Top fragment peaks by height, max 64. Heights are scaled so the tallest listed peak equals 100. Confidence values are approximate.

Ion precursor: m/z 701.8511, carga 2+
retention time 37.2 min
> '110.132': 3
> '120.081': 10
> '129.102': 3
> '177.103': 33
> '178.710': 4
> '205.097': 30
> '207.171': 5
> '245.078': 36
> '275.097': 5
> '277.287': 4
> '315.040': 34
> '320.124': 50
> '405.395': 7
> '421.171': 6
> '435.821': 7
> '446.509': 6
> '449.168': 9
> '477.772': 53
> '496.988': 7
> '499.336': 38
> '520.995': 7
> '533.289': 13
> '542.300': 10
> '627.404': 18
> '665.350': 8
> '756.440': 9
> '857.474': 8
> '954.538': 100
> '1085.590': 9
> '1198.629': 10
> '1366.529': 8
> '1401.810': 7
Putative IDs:
#1 GFDEPTEQPVRK (99%)
Modifications: none; Theoretical neutral mass: 1401.6888 Da; Precursor mass error: -0.9 ppm; Explained intensity: 78%; Protein: Jupiter microtubule associated homolog 1 (JPT1, Q9UK76); Position in protein: 33-44; Protein's organism: Homo sapiens; Precursor neutral mass: 1401.688 Da
Fragment assignments: y8 at 954.538 | y8^2 at 477.772 | b3 at 320.124 | y4 at 499.336 | internal DE at 245.078 | a2 at 177.103 | b2 at 205.097 | y5 at 627.404 | y9-H2O^2 at 533.289 | y10 at 1198.629 | y9^2 at 542.300 | imm F at 120.081 | y6 at 756.440 | b4 at 449.168 | y7 at 857.474 | a4 at 421.171 | y1-H2O at 129.102

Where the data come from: The sample material stems from Homo sapiens. These are HCD spectra.